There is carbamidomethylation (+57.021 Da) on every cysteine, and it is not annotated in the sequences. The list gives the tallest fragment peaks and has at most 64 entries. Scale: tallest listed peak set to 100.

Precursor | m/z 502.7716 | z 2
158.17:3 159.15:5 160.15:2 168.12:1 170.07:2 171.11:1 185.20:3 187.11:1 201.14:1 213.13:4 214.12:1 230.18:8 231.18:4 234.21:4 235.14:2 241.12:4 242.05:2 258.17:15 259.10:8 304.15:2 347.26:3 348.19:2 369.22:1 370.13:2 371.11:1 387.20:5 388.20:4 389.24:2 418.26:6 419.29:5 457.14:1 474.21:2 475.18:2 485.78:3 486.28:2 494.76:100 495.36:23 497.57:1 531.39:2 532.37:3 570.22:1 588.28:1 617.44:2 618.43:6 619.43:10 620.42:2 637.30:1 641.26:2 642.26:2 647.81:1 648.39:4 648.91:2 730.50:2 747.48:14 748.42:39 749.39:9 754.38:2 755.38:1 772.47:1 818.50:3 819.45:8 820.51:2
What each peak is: 258.17 is b2 | 747.48 is y7 | 230.18 is a2 | 618.43 is y6 | 418.26 is y4 | 387.20 is b3 | 234.21 is y2 | 818.50 is y8 | 347.26 is y3 | 474.21 is b4 | 531.39 is y5
Putative peptide: WAESIALSK [99%]
Chemical formula: C46H73N11O14
Calculated monoisotopic mass: 1003.5338 Da
Precursor mass error: -5.2 ppm
Share of listed intensity explained: 19%
Backbone bonds with an ion: 7 of 8
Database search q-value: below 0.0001
From protein: Clathrin heavy chain (AB1Y20_005212, A0AB34J4Q6)
Position in protein: 922-930
Neutral mass: 1003.529 Da

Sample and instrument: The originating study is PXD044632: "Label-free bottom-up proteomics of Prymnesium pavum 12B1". The sample is from Prymnesium parvum. Sample details: strain: 12B1; material: lyophilized cell pellet; extract: tryptic peptides (urea/SDS lysate). The protein sample was treated with trypsin for digestion. How were the spectra acquired? On Orbitrap Fusion, using CID. Fragment masses are of low resolution, good to about 0.5 m/z.